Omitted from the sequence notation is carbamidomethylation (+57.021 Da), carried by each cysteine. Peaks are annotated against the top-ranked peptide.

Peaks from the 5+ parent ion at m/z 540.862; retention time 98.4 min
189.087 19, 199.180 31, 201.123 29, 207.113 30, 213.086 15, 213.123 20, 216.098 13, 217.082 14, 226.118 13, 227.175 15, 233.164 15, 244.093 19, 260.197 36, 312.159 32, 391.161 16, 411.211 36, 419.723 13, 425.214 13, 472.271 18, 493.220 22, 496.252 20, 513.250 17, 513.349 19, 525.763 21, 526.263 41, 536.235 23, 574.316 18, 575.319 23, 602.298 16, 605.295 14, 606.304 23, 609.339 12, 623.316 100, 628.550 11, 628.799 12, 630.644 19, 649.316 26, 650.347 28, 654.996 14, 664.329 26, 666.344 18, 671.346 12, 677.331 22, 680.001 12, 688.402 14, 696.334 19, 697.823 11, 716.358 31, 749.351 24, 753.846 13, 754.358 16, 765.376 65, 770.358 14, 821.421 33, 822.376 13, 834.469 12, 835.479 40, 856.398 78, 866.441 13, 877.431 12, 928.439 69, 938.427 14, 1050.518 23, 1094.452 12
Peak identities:
| m/z | ion |
|---|---|
| 425.214 | y(3) +YSR |
| 526.263 | y(4) +T |
| 623.316 | y(5) +P |
| 312.159 | y(5)(2+) |
| 419.723 | y(7)(2+) +SK |
| 1050.518 | y(9) +PD |
| 525.763 | y(9)(2+) |
| 630.644 | y(16)(3+) |
| 765.376 | y(19)(3+) +EKF |
| 605.295 | y(5)-18 |
| 821.421 | y(7)-17 |
| 411.211 | y(7)-17(2+) |
Shortlist:
1. [Carbamyl]-FSEEKFHFSDKPQPDSKPTYSR	good, 90%
Molecular formula: C121H174N32O39; Theoretical neutral mass: 2699.2616 Da; Backbone bonds with an ion: 7 of 21; Organism: Homo sapiens; Measured neutral mass: 2699.274 Da; Stretches of unproven order: F1-E3, E4-F6, H7-Q13, P14-D15, S16-K17, Y20-R22

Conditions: Species: Homo sapiens. Recorded for this sample: strain: LoVo. Protein digestion was performed with trypsin. Fragmentation | HCD.